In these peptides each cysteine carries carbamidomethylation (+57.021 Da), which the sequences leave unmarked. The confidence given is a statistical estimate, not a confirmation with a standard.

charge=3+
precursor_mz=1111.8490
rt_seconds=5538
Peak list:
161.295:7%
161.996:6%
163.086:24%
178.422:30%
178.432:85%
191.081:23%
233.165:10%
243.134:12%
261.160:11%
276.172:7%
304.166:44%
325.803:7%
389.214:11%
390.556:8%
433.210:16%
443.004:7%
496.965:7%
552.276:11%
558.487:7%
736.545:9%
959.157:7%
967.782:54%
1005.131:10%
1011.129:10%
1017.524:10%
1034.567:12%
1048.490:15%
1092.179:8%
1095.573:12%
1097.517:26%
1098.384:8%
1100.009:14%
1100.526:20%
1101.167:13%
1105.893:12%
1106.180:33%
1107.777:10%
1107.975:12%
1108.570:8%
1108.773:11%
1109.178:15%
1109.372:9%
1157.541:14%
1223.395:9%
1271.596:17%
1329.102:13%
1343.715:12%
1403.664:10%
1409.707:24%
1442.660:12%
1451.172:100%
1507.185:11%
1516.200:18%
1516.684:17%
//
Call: [+43.0058]-FLEPFDIDDHQQVHCPYDQLQIYANGK
How sure: about even, 40%
Alternatives: other (about even, 60%)
Peak identities: a1+ 163.086, b1+ 191.081, int. LE 243.134, a2+ 276.172, b2+ 304.166, y4+ 389.214, b3+ 433.210, y5+ 552.276, y24+++ 967.782, y9+ 1034.567, y26+++ 1048.490, precursor-NH3+++ 1106.180, y19++ 1157.541, y21++ 1271.596, y22++ 1329.102, y12+ 1409.707, y24-NH3++ 1442.660, y24++ 1451.172, y25-NH3++ 1507.185

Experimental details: Species of origin: Homo sapiens. Recorded for this sample: material: synovial fluid, immunoprecipitated; clinical group: rheumatoid arthritis. Proteins were cut into peptides with trypsin. Spectra were acquired by HCD fragmentation; the instrument was Orbitrap Fusion Lumos.